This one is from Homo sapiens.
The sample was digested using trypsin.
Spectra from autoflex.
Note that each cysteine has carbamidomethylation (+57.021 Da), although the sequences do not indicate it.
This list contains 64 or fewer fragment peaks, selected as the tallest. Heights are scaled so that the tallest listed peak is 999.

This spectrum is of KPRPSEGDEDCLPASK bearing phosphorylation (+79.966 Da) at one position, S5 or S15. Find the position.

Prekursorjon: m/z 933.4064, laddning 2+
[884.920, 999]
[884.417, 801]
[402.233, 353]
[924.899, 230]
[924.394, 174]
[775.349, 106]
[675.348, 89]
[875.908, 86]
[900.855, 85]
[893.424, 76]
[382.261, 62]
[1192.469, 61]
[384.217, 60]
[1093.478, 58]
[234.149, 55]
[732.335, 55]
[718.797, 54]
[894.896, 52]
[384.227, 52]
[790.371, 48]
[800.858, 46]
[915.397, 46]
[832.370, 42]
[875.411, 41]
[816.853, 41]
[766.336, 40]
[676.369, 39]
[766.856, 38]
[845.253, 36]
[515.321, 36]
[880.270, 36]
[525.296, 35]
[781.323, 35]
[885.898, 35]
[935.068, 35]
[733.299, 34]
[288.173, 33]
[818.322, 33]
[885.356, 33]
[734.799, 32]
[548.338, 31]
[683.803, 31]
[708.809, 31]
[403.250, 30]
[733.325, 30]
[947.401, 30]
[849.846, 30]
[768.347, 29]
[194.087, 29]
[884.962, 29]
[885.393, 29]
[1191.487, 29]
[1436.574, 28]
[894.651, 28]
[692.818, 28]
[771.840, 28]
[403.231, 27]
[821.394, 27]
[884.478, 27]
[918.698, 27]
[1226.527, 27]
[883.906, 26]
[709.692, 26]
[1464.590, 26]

The ions y4 at 402.233, y6 at 675.348 and b6 at 775.349 fit S5 and not S15. The residue carrying it is S5: KPRPS[+79.9663]EGDEDCLPASK.

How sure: 0.99
Annotation: y2 at 234.15; b3 at 382.26; y4-H2O at 384.23; y4 at 402.23; y5 at 515.32; b5-H3PO4 at 548.34; y6 at 675.35; b12-H3PO4²⁺ at 683.80; b13-H3PO4²⁺ at 732.34; y14-H3PO4²⁺ at 771.84; b6 at 775.35; b13²⁺ at 781.32; y7 at 790.37; b14²⁺ at 816.85; b7 at 832.37; prec-H3PO4²⁺ at 884.42; prec-H3PO4²⁺ 13C at 884.92; prec-H2O²⁺ at 924.39; prec-NH3²⁺ at 924.90; b8 at 947.40; b10-H3PO4 at 1093.48; b10 at 1191.49; b12 at 1464.59